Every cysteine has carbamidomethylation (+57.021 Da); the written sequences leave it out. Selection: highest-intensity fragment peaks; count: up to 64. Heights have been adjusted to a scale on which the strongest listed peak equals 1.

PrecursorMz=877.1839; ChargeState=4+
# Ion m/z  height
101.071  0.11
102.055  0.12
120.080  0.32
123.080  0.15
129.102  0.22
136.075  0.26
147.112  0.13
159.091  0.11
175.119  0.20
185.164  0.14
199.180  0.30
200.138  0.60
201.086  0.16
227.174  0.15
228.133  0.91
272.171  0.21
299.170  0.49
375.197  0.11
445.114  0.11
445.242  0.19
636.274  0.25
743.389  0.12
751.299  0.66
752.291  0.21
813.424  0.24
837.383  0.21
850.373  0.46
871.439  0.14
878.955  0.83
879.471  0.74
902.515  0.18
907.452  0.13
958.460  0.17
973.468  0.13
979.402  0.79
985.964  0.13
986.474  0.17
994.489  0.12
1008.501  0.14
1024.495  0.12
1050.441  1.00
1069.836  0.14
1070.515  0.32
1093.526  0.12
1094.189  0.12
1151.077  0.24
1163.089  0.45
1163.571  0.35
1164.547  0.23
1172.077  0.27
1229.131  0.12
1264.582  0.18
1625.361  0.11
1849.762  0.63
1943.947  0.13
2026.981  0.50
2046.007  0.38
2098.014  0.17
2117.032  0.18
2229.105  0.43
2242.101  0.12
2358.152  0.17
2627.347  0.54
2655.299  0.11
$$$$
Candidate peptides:
  NLAPTWEELSKKEFPGLSDVTIAEVDCTAER [very likely]
Modified residues: only the fixed ones | Elemental formula: C153H241N39O53S | Precursor error: -0.5 ppm | Matched intensity: 44% | Bonds covered: 11 of 30
Peak assignments: 102.055: immonium E; 120.080: immonium F; 159.091: immonium W; 175.119: y1; 200.138: a2; 201.086: int(AE); 228.133: b2; 299.170: b3; 375.197: y3; 636.274: y5; 751.299: y6; 850.373: y7; 979.402: y8; 1050.441: y9; 1069.836: y28^3; 1093.526: y29^3; 1163.089: b21-18^2; 1163.571: b21-17^2; 1172.077: b21^2; 1264.582: y11; 2242.101: b20

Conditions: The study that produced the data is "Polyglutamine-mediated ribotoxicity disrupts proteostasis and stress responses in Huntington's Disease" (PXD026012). Species listed for the study: Homo sapiens and Mus musculus. The study asks how polyglutamine-expanded huntingtin disrupts translation, leading to ribosome pausing, collisions and eIF5A depletion in Huntington's disease models. Proteomics was done on isolated polysomes, including RNase-digested polysomes, and on detergent-resistant aggregate fractions from HD mouse brain and cultured cells. Sample details: method: HCD, Orbitrap MS/MS peak list (MaxQuant). For digestion, trypsin was used. Where isotope peaks gave a fragment's charge, it was converted to its singly charged m/z.